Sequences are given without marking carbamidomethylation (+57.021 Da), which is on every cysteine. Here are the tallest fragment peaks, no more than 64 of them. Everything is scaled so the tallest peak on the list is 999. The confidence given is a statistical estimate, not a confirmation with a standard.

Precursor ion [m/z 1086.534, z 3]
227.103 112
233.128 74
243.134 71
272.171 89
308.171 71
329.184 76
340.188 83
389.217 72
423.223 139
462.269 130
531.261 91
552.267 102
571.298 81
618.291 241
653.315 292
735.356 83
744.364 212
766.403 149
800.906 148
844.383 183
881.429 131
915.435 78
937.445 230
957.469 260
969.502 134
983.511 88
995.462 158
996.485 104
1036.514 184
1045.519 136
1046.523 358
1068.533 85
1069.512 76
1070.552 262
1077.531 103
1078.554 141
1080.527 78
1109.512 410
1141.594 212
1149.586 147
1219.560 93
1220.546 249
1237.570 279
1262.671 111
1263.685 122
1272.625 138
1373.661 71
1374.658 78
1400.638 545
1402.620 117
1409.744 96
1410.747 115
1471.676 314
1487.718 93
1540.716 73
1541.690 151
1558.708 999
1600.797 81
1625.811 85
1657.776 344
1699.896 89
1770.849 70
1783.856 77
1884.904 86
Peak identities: 423.223 [y3 +FEK], 552.267 [y4 +E], 653.315 [y5 +T], 766.403 [y6 +I], 881.429 [y7 +D], 995.462 [y8 +N], 1109.512 [y9 +N], 1237.570 [y10 +Q], 1400.638 [y11 +Y], 1471.676 [y12 +A], 1558.708 [y13 +S], 1657.776 [y14 +V], 1770.849 [y15 +L], 1884.904 [y16 +N], 389.217 [b3 +PYK], 618.291 [b5 +ND], 844.383 [b7 +PE], 957.469 [b8 +I], 1070.552 [b9 +L], 1141.594 [b10 +A], 571.298 [b10++], 1272.625 [b11 +M], 1373.661 [b12 +T], 1487.718 [b13 +N], 744.364 [b13++], 1600.797 [b14 +L], 800.906 [b14++], 1699.896 [b15 +V], 1219.560 [y10-H2O], 1220.546 [y10-NH3], 1540.716 [y13-H2O], 1541.690 [y13-NH3], 735.356 [b13-H2O++], 233.128 [a2], 1080.527 [parent-H2O+++], 227.103 [int PE], 243.134 [int EI], 329.184 [int TNL], 340.188 [int PEI], 1374.658 [b12 13C]
Sequence: PYKNDPEILAMTNLVSAYQNNDITEFEK
Assignment confidence: 0.99
Alternative assignments: -
Theoretical neutral mass: 3256.5598 Da
Explained intensity: 71%
Cleavages seen: 21 of 27
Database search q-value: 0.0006
Measured neutral mass: 3256.580 Da
Order taken from the database: P1-K3, N4-D5, P6-E7, F26-K28

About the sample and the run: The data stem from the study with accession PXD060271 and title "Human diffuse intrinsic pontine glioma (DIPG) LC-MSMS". The sample under study is from Homo sapiens. The sample was digested using trypsin. Spectra were recorded on Q Exactive HF using HCD fragmentation.